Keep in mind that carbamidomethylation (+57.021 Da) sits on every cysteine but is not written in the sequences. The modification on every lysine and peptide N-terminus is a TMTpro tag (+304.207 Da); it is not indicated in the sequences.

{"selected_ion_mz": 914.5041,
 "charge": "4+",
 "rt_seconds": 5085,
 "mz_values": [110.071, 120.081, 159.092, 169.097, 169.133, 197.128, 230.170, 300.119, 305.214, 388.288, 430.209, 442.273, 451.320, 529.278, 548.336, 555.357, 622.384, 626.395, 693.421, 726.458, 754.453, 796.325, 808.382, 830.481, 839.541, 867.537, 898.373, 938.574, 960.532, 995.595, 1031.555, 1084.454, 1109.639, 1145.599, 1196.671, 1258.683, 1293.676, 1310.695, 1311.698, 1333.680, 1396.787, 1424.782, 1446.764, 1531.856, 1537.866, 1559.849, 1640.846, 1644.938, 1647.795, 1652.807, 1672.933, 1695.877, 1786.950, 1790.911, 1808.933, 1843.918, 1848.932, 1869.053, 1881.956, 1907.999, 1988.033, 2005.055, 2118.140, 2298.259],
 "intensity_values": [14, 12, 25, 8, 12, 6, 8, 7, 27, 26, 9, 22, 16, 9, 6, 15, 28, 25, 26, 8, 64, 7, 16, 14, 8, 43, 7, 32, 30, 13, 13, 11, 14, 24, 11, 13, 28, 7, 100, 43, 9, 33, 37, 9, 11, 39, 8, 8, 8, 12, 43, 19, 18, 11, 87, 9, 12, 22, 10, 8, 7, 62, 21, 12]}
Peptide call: no confident match

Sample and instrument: Taxon: Rattus norvegicus. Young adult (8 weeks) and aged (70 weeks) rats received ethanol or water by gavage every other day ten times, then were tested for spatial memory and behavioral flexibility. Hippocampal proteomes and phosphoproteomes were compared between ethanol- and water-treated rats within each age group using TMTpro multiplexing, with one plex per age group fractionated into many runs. Sample details: material: hippocampus; time: young adult (8 weeks old at start); tmt mix: ethanol gavage and water gavage rats; fraction: 17. Protease used: trypsin. Acquired on Q Exactive HF.